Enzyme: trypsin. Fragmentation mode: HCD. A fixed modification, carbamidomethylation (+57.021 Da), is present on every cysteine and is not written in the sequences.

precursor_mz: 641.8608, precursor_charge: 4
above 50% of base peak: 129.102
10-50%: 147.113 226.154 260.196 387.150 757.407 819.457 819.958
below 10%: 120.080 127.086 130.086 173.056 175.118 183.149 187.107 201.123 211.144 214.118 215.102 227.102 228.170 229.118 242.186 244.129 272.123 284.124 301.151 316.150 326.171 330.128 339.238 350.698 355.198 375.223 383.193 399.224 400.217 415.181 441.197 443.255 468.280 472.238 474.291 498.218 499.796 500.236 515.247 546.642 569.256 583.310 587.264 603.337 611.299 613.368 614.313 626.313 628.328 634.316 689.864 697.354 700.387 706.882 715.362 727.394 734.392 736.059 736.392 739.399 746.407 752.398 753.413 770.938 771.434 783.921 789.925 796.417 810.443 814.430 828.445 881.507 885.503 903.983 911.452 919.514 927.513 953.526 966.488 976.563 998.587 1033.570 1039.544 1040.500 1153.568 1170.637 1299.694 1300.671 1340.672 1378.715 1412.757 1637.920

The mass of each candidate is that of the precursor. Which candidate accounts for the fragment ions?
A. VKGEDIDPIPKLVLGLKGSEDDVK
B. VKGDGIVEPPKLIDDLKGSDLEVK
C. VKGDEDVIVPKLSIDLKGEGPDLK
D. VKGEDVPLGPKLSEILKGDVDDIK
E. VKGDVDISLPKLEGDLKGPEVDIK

E, VKGDVDISLPKLEGDLKGPEVDIK.

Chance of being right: 99%
Marked peaks: 129.102 y1-H2O; 130.086 y1-NH3; 147.113 y1; 211.144 b2-NH3; 228.170 b2; 242.186 y2-H2O; 260.196 y2; 272.123 internal GDV; 284.124 internal GPE; 301.151 internal KGD; 316.150 internal DIS; 326.171 internal PEV; 330.128 internal DVD; 339.238 internal LPK; 350.698 y6^2+; 355.198 b7-H2O^2+; 375.223 y3; 383.193 b4-NH3; 387.150 internal GDVD; 400.217 b4; 415.181 internal LEGD; 441.197 internal PEVD; 443.255 y8^2+; 468.280 internal PKLE; 474.291 y4; 499.796 y9^2+; 546.642 y15^3+; 603.337 y5; 614.313 b6; 700.387 y6; 706.882 y13^2+; 727.394 b7; 739.399 y7-H2O; 757.407 y7; 770.938 y14^2+; 771.434 y14^2+ isotope; 783.921 b15^2+; 796.417 b8-H2O; 814.430 b8; 819.457 y15^2+; 819.958 y15^2+ isotope; 885.503 y8; 919.514 y17^2+; 927.513 b9; 998.587 y9; 1033.570 y19^2+; 1170.637 y11; 1412.757 y13; 1637.920 y15